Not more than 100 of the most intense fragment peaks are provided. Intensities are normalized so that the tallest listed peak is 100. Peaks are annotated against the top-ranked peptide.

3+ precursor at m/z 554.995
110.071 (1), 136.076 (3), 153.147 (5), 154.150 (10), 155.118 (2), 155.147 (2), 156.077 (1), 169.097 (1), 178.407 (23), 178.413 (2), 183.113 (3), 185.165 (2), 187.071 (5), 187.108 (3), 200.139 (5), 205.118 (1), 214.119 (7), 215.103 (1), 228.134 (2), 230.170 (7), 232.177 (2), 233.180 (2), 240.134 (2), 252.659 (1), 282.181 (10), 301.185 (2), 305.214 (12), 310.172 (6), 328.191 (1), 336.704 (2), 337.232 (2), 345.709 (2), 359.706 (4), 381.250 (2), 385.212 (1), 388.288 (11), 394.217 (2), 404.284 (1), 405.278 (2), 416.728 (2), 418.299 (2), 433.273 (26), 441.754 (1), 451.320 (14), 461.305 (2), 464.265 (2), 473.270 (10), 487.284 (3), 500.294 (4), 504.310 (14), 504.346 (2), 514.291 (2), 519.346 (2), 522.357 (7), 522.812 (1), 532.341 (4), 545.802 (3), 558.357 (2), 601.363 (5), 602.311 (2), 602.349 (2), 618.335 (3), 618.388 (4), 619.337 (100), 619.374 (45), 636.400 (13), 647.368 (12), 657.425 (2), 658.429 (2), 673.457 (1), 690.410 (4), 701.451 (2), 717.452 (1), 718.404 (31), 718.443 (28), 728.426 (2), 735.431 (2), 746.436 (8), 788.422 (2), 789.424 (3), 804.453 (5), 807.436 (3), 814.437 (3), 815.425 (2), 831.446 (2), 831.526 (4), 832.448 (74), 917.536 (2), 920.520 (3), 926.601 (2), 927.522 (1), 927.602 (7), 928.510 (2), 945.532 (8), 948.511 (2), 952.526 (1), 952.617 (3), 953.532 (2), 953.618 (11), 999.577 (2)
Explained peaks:
451.320: y1
522.357: y2
619.374: y3
718.443: y4
831.526: y5
433.273: b1
504.310: b2
619.337: b3
718.404: b4
832.448: b5
945.532: b6
504.346: y2-H2O
601.363: y3-H2O
602.349: y3-NH3
487.284: b2-NH3
602.311: b3-NH3
814.437: b5-H2O
815.425: b5-NH3
927.522: b6-H2O
928.510: b6-NH3
405.278: a1
690.410: a4
804.453: a5
917.536: a6
187.071: internal AD
187.108: internal DV-CO
200.139: internal NL-CO
214.119: internal VN
215.103: internal DV
228.134: internal NL
305.214: intact tag
Candidate: [+304.2071]-QADVNLVN[-17.0265]AK[+304.2071]
P(correct): 0.75
Could also be: another sequence or form (confidence 0.25)

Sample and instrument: Sample from Homo sapiens. Sample conditions: strain: HCT116; material: cell lysate; extract: soluble fraction after 48-58 °C heat gradient; multiplexed treatments: water control, O-acetyl-ADP-ribose, ADP-ribose, nicotinamide, NAD, AMP (1 mM each). Peptides were generated by digestion with trypsin. How were the spectra acquired? On Orbitrap Fusion Lumos, using HCD.